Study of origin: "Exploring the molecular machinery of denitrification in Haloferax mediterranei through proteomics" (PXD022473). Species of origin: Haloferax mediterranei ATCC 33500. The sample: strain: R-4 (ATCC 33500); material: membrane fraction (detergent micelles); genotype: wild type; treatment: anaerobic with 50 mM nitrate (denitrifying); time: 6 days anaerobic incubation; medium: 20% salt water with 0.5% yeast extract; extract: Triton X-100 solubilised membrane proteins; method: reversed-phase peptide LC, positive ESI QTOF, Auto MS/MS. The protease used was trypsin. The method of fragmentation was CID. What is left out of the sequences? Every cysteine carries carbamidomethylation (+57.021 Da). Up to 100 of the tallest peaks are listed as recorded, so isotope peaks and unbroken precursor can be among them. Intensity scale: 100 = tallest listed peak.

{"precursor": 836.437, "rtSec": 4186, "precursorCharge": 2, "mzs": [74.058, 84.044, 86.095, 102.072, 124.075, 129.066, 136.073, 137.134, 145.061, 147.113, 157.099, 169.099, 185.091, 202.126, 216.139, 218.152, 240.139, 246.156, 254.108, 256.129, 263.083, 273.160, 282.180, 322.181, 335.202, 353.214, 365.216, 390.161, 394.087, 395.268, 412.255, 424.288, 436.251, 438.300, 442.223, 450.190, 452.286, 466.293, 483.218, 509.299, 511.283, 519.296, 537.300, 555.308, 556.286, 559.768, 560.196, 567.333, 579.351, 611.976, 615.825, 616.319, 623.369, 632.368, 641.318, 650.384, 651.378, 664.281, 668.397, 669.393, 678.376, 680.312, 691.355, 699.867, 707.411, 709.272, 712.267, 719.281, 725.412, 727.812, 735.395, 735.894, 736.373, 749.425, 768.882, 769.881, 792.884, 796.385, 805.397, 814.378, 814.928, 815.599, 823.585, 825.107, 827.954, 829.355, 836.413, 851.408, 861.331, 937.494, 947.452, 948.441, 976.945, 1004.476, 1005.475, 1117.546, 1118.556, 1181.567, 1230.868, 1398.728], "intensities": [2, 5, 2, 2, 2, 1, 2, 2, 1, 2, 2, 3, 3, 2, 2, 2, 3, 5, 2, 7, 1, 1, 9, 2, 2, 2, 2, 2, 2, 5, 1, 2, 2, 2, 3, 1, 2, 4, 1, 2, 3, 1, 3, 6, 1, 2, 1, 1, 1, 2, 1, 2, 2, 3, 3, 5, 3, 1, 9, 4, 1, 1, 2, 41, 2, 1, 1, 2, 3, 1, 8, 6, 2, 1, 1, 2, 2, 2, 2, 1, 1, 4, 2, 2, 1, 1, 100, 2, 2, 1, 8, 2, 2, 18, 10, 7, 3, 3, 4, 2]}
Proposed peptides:
* TTAPALIGPDGTMLDAK [0.99]
Monoisotopic mass: 1670.8549 Da
Explained intensity: 40%
Source protein: Dimethyl sulfoxide reductase (dmsA, I3R6N6)
Residues: 313-329
Residues whose order the peaks leave open: P4-A5, P9-D10, G11-D15
What each peak is:
- immonium L/I, 86.10
- y1, 147.11
- b2-H2O, 185.09
- y2, 218.15
- b3-H2O, 256.13
- internal PAL, 282.18
- b5, 442.22
- internal PALIG, 452.29
- b6-H2O, 537.30
- b6, 555.31
- y12++, 615.83
- b7-H2O, 650.38
- b7, 668.40
- y14-NH3++, 691.36
- y14++, 699.87
- b8-H2O, 707.41
- b8, 725.41
- y15++, 735.40
- y15++ 13C, 735.89
- b10, 937.49
- y9, 947.45
- y10, 1004.48
- y10 13C, 1005.48
- y11, 1117.55
- y11 13C, 1118.56
- y14, 1398.73